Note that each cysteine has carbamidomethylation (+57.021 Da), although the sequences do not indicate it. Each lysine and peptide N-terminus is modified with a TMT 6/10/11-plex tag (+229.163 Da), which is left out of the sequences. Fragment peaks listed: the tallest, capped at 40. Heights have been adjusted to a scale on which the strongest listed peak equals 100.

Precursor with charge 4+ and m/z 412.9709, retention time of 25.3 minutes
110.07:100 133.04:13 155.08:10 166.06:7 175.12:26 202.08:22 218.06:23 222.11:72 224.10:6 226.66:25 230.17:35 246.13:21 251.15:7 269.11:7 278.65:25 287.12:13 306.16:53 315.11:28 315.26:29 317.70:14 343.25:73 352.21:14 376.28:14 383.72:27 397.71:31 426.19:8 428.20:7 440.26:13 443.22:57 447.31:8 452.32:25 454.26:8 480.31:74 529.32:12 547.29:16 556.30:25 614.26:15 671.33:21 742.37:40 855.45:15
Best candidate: LHPGCIADIHMR (0.99)
Mods: only the fixed ones | Monoisotopic mass: 1647.8540 Da | Error: +0.3 ppm | Cleavages seen: 10 of 11 | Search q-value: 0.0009 | Source protein: Vgr family protein (EU348_11690, A0A411DN57) | Order not fixed by the main ion series: P3-G4
Matched peaks:
imm H 110.07
imm C(cam) 133.04
int. PG 155.08
y1 175.12
int. GC 218.06
y3 2+ 222.11
tag ion 230.17
int. IH 251.15
int. HM 269.11
y4 2+ 278.65
y2 306.16
int. PGC 315.11
a1 315.26
b4 2+ 317.70
b1 343.25
b5 2+ 397.71
y3-NH3 426.19
int. PGCI 428.20
y3 443.22
a2 452.32
b6 2+ 454.26
b2 480.31
b8 2+ 547.29
y4 556.30
int. PGCIAD 614.26
y5 671.33
y6 742.37
y7 855.45

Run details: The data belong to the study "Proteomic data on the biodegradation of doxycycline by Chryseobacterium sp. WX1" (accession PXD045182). The sample was prepared from Chryseobacterium sp. P567. Recorded for this sample: strain: WX1; material: cells; time: 24 h; medium: doxycycline degradation medium. Protease for the digest: trypsin. MS/MS on Orbitrap Exploris 480, fragmentation by HCD.